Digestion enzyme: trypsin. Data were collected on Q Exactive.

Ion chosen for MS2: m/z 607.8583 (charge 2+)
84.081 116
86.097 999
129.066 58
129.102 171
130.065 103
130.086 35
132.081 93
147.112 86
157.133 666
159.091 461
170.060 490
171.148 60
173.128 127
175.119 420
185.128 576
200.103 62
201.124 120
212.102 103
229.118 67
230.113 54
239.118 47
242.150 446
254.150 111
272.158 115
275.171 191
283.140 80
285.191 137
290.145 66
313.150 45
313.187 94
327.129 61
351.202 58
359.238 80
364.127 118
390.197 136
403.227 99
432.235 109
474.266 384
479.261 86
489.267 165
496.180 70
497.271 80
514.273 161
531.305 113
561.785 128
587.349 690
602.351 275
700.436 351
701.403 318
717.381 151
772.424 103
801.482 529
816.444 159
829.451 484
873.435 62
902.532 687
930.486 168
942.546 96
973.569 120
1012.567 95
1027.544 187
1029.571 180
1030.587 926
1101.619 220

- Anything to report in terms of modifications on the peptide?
  None to report.

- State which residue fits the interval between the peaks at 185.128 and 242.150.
  A gap of 57.022 fits glycine (G), residue mass 57.021.

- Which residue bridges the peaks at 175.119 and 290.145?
  Spacing 115.026 -> aspartate (D), residue mass 115.027.

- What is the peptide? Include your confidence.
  {"LAGATTIIAIDR": "confident"}

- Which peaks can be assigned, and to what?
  [(86.10, "Imm-L/I"), (1030.59, "y10"), (587.35, "y5"), (902.53, "y8"), (157.13, "a2"), (185.13, "b2"), (801.48, "y7"), (242.15, "b3"), (175.12, "y1"), (474.27, "y4"), (700.44, "y6"), (1101.62, "y11"), (285.19, "a4"), (201.12, "int. ID-CO"), (973.57, "y9"), (212.10, "int. GAT-H2O"), (403.23, "y3"), (313.19, "b4"), (497.27, "b6-H2O"), (229.12, "int. ID"), (290.15, "y2"), (200.10, "int. AGA"), (129.07, "int. AG"), (230.11, "int. GAT")]
Probably co-isolated: WPNDVLVDGAK (2+), giving y1 147.11, y3 275.17, y4 390.20, y5 489.27, y6 602.35, y8 816.44, y9 930.49, y10 1027.54